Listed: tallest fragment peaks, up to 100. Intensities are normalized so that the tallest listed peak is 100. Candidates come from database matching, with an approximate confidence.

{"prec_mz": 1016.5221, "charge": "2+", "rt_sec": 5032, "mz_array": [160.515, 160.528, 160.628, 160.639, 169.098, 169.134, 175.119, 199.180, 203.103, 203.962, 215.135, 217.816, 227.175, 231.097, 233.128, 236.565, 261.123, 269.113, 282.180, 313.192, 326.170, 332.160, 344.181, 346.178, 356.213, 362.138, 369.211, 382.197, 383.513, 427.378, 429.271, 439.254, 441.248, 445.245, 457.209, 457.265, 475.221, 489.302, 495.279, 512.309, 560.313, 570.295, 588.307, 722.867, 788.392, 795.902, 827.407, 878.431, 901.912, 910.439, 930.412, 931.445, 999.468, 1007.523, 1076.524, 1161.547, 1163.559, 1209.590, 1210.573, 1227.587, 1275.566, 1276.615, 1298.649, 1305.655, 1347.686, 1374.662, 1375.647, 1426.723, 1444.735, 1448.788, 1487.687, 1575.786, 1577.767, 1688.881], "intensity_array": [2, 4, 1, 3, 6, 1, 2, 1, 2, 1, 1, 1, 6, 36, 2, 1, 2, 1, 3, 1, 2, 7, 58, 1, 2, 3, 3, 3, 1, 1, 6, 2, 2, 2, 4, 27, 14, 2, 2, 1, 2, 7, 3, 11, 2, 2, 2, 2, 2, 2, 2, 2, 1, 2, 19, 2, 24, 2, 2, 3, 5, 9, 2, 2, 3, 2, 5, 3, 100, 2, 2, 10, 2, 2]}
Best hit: TEILMPALSPTMEEGTLAK
Probability correct: 99%
Calculated mass: 2031.0268 Da; Matched intensity: 74%; Cleavages seen: 9 of 18; Precursor neutral mass: 2031.030 Da; Specificity: one end was not made by the enzyme
Matched peaks: y5 at 489.302; y8 at 878.431; y10 at 1076.524; y11 at 1163.559; y13 at 1347.686; y14 at 1444.735; y14^2 at 722.867; y15 at 1575.786; y15^2 at 788.392; b2 at 231.097; b3 at 344.181; b4 at 457.265; b5 at 588.307; y14-18 at 1426.723; b3-18 at 326.170; b4-18 at 439.254; b5-18 at 570.295; a2 at 203.103; a4 at 429.271; a5 at 560.313; p-18^2 at 1007.523; PA internal at 169.098; IL-28 internal at 199.180; IL internal at 227.175; PAL internal at 282.180; TME internal at 362.138; PALS internal at 369.211

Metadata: The sample derives from Paracoccus denitrificans SD1. Recorded for this sample: material: cells. Proteins were subjected to digestion with trypsin. MS/MS on Orbitrap Exploris 480, fragmentation by HCD.